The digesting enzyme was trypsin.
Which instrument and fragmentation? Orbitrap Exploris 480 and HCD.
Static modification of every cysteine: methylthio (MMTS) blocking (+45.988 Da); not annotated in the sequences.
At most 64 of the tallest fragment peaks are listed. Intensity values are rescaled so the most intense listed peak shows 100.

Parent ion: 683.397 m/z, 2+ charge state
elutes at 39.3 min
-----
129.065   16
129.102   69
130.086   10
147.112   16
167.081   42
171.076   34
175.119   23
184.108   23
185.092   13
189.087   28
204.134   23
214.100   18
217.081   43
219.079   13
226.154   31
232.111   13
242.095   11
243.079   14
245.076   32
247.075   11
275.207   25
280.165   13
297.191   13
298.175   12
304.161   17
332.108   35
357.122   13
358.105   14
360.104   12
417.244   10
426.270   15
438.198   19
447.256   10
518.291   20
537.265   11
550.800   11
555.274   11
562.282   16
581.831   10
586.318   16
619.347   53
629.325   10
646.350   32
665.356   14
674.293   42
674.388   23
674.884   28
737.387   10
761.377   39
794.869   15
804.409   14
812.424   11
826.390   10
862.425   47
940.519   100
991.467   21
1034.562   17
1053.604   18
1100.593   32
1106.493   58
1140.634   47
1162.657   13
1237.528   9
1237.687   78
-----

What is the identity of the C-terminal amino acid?
That is lysine (K).

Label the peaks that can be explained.
147.112 -> y1 +K | 204.134 -> y2 +G | 940.519 -> y9 | 1053.604 -> y10 +L | 1140.634 -> y11 +S | 1237.687 -> y12 +P | 619.347 -> y12²⁺ | 226.154 -> b2 +KP | 426.270 -> b4 +SL | 1162.657 -> b11 | 581.831 -> b11²⁺ | 129.102 -> y1-H2O | 130.086 -> y1-NH3 | 674.388 -> prec-H2O²⁺ | 674.884 -> prec-NH3²⁺ | 280.165 -> int PSL-H2O | 298.175 -> int PSL

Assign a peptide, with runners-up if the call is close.
KPSLPARPSLDGK
Probability: 0.99
Next best: none in contention

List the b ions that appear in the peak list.
b2, b4 and b11.

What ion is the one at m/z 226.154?
m/z 226.154 = b2; the first 2 residues (KP), charge 1+.